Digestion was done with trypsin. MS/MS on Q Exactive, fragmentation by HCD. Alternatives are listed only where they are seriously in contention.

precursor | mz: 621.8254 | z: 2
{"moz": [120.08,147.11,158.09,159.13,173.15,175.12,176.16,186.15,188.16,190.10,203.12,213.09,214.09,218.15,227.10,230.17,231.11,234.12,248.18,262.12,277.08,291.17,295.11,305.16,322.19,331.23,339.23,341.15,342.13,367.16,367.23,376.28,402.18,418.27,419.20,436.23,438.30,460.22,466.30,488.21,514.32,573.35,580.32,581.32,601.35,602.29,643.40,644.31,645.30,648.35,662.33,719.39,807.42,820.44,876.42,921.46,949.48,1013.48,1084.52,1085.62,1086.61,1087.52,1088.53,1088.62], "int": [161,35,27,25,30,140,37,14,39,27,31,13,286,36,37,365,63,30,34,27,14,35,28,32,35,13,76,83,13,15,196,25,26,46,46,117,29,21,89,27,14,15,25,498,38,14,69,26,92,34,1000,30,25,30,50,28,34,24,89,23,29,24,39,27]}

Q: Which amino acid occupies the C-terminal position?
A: The residue is arginine (R).

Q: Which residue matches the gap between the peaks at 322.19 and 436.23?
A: The gap equals 114.04 and corresponds to asparagine (N), which has a residue mass of 114.04.

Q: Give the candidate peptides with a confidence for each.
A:
#1 [TMT6plex]-HVDPENFR	confident, 99%

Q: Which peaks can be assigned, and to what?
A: F immonium (120.08), y1-NH3 (158.09), y1 (175.12), internal DP (213.09), internal PE (227.10), tag ion (230.17), internal NF-CO (234.12), internal NF (262.12), y2-NH3 (305.16), y2 (322.19), a1 (339.23), internal PEN (341.15), internal DPE (342.13), b1 (367.23), y3-NH3 (419.20), y3 (436.23), a2 (438.30), b2 (466.30), internal PENF (488.21), b3 (581.32), y5-H2O (644.31), y5-NH3 (645.30), y5 (662.33), b5 (807.42), y7 (876.42), b6 (921.46)

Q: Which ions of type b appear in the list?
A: b1, b2, b3, b5 and b6.